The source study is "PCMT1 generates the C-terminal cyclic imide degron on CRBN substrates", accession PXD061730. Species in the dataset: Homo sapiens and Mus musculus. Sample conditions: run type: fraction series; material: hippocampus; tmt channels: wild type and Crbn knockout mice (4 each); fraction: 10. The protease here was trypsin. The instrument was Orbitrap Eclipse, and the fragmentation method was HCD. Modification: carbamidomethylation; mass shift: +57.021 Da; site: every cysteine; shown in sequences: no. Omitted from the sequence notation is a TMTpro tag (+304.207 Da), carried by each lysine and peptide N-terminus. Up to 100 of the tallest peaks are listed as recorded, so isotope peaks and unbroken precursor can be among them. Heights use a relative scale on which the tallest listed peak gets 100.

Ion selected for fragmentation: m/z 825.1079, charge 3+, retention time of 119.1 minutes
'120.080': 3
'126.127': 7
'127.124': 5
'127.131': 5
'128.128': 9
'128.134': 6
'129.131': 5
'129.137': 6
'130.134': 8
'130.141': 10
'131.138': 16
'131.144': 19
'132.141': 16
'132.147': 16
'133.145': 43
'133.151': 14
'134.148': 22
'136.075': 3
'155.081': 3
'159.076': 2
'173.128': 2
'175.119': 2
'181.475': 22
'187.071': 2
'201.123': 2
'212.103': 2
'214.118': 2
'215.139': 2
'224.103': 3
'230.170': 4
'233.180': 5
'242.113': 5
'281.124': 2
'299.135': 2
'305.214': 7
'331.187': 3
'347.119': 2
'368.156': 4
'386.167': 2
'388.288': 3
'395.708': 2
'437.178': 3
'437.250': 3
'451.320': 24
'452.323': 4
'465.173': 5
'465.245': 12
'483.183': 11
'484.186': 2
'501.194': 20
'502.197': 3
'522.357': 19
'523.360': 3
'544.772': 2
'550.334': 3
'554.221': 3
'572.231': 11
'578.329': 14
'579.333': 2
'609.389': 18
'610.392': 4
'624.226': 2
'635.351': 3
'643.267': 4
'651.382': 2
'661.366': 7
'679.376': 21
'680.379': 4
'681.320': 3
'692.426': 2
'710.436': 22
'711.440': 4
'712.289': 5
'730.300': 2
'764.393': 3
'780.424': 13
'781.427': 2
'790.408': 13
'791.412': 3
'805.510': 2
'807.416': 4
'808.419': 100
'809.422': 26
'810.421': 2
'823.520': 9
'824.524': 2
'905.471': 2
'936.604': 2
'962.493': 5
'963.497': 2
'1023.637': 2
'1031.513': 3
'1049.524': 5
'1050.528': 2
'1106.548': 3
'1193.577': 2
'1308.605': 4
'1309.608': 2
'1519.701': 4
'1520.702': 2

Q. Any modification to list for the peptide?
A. No, there is none to report.

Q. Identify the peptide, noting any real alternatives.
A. {"CLTEPGSGSDAASLLTSAK": "99%"}

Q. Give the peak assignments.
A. y1 = 451.320, y2 = 522.357, y3 = 609.389, y4 = 710.436, y6 = 936.604, y7 = 1023.637, b1 = 465.245, b2 = 578.329, b3 = 679.376, b4 = 808.419, b5 = 905.471, b6 = 962.493, b7 = 1049.524, b8 = 1106.548, b9 = 1193.577, b10 = 1308.605, y4-18 = 692.426, y5-18 = 805.510, b3-18 = 661.366, b4-18 = 790.408, b7-18 = 1031.513, b13-18 = 1519.701, a1 = 437.250, a2 = 550.334, a3 = 651.382, a4 = 780.424, int(PG) = 155.081, int(AS) = 159.076, int(SL-28) = 173.128, int(DA) = 187.071, int(SL) = 201.123, int(LT) = 215.139, int(PGS-18) = 224.103, int(PGS) = 242.113, int(PGSG) = 299.135, int(SGSD) = 347.119, int(PGSGS) = 386.167, int(PGSGSD) = 501.194, intact tag = 305.214, tag reporter = 126.127, tag reporter = 127.124, tag reporter = 127.131, tag reporter = 128.128, tag reporter = 128.134, tag reporter = 129.131, tag reporter = 129.137, tag reporter = 130.134, tag reporter = 130.141, tag reporter = 131.138, tag reporter = 131.144, tag reporter = 132.141, tag reporter = 132.147, tag reporter = 133.145, tag reporter = 133.151, tag reporter = 134.148, y1 isotope = 452.323, int(PGSGSD) isotope = 502.197, y2 isotope = 523.360, b2 isotope = 579.333, y3 isotope = 610.392, b3 isotope = 680.379, y4 isotope = 711.440, a4 isotope = 781.427, b4-18 isotope = 791.412, b4 isotope = 809.422, b4 2nd isotope = 810.421, b6 isotope = 963.497, b7 isotope = 1050.528, b10 isotope = 1309.608, b13-18 isotope = 1520.702

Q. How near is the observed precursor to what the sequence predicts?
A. Calculated m/z 825.1082 implies an error of -0.3 ppm.

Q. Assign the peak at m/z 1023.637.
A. The signal at m/z 1023.637 is annotated y7: the last 7 residues (SLLTSAK), charge 1+.

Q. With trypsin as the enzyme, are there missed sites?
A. No missed cleavages.

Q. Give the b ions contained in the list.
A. b1, b2, b3, b4, b5, b6, b7, b8, b9 and b10.